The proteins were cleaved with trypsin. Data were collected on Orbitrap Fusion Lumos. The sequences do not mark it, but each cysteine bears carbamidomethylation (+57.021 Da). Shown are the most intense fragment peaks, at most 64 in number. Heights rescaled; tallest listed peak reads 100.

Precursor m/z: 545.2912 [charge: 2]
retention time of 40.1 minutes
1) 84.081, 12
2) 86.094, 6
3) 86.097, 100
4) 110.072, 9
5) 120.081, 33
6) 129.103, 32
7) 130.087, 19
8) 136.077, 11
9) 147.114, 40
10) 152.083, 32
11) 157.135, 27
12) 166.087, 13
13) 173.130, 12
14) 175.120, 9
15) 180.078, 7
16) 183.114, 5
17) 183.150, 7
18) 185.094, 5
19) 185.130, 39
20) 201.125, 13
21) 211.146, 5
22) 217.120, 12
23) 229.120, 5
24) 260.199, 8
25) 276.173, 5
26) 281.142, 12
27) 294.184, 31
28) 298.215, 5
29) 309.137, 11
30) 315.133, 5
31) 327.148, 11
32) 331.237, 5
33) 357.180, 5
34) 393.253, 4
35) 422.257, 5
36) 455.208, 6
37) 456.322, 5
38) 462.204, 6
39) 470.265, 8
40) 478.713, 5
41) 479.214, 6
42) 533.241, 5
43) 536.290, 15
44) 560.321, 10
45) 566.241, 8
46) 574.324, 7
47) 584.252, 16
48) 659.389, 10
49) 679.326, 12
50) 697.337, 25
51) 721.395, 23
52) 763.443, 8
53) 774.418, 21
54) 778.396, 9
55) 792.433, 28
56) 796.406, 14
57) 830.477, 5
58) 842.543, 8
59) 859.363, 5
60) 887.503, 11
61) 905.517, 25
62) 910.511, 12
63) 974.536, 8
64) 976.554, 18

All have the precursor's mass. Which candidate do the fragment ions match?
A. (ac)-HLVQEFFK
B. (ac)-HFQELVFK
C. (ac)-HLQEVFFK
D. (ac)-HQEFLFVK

Choice B, (ac)-HFQELVFK. How many b and y ions match? 5 for A, 11 for B, 5 for C and 6 for D.

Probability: 90%
Matched peaks:
immonium L/I 86.097
y1 147.114
immonium F 120.081
a1 152.083
y1-H2O 129.103
y2 294.184
b5 697.337
y1-NH3 130.087
b4 584.252
parent-H2O²⁺ 536.290
b6 796.406
b5-H2O 679.326
immonium K-NH3 84.081
y7 910.511
b2 327.148
b2-H2O 309.137
b6-H2O 778.396
immonium H 110.072
b4-H2O 566.241
y6 763.443
int. QELV 470.265
b1 180.078
b3 455.208
y2-H2O 276.173
y3 393.253